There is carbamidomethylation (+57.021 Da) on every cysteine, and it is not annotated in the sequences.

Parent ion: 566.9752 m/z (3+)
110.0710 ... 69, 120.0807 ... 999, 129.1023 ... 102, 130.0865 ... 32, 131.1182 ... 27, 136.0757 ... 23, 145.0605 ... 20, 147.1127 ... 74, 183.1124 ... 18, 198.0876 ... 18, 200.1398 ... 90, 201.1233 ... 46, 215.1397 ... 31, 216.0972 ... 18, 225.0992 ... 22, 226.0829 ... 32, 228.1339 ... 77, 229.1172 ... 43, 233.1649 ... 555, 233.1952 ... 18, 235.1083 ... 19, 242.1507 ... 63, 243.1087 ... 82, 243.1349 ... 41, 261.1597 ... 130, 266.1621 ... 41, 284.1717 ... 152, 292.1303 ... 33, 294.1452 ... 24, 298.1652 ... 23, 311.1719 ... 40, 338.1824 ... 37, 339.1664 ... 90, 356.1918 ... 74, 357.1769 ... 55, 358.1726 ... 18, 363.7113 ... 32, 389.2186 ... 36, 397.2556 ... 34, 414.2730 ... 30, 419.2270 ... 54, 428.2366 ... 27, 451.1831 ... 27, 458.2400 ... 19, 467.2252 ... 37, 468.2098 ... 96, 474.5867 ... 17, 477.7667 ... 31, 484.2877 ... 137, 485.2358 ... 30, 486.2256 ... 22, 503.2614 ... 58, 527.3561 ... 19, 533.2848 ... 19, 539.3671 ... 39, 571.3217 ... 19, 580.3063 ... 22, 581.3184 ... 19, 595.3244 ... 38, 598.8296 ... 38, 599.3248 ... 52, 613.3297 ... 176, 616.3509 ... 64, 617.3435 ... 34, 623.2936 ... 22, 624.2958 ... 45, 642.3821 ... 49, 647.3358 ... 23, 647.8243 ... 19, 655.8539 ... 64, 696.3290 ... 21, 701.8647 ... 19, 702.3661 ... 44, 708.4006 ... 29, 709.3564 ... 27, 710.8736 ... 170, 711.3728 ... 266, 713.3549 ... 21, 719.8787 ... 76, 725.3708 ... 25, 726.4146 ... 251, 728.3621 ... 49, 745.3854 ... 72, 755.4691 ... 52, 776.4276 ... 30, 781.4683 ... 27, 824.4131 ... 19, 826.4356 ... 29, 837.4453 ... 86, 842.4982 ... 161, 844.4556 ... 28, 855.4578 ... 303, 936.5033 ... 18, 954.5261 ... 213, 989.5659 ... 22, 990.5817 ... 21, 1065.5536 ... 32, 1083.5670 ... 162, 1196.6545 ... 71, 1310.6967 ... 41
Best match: FLQNLEVELESLHK (99%)
Calculated mass: 1697.8988 Da
Error: +2.9 ppm
Measured neutral mass: 1697.904 Da
Residues the ladder does not order: none
Peak labels: imm H = 110.0710; imm F = 120.0807; y1-H2O+ = 129.1023; y1-NH3+ = 130.0865; y1+ = 147.1127; int(SL-H2O) = 183.1124; int(NL-CO) = 200.1398; int(SL) = 201.1233; int(LE-CO) = 215.1397; int(NL) = 228.1339; int(EV) = 229.1172; a2+ = 233.1649; int(LQ) = 242.1507; int(QN) = 243.1087; int(LE) = 243.1349; b2+ = 261.1597; y2-H2O+ = 266.1621; y2+ = 284.1717; y5-H2O++ = 298.1652; int(SLH) = 338.1824; int(NLE-H2O) = 339.1664; int(LQN) = 356.1918; int(NLE) = 357.1769; y6++ = 363.7113; b3+ = 389.2186; y3+ = 397.2556; y7-H2O++ = 419.2270; y7++ = 428.2366; int(ESLH) = 467.2252; y8++ = 477.7667; y4+ = 484.2877; int(QNLE) = 485.2358; b4+ = 503.2614; y9-H2O++ = 533.2848; y5-H2O+ = 595.3244; y10++ = 598.8296; b5-NH3+ = 599.3248; y5+ = 613.3297; b5+ = 616.3509; y11-NH3++ = 647.3358; y11++ = 655.8539; y6-H2O+ = 708.4006; y12-H2O++ = 710.8736; y12-NH3++ = 711.3728; y12++ = 719.8787; y6+ = 726.4146; b6-NH3+ = 728.3621; b6+ = 745.3854; y13++ = 776.4276; y7-H2O+ = 837.4453; b7+ = 844.4556; y7+ = 855.4578; y8+ = 954.5261; y9-H2O+ = 1065.5536; y9+ = 1083.5670; y10+ = 1196.6545; y11+ = 1310.6967

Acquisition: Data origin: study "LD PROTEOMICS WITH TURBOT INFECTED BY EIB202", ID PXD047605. Sample organism: Scophthalmus maximus. Experimental condition: material: liver lipid droplets; time: 48 hours post-injection; treatment: PBS injection (control). The enzyme used for digestion was trypsin. The mass spectrometer used was Q Exactive HF, with HCD as the fragmentation method.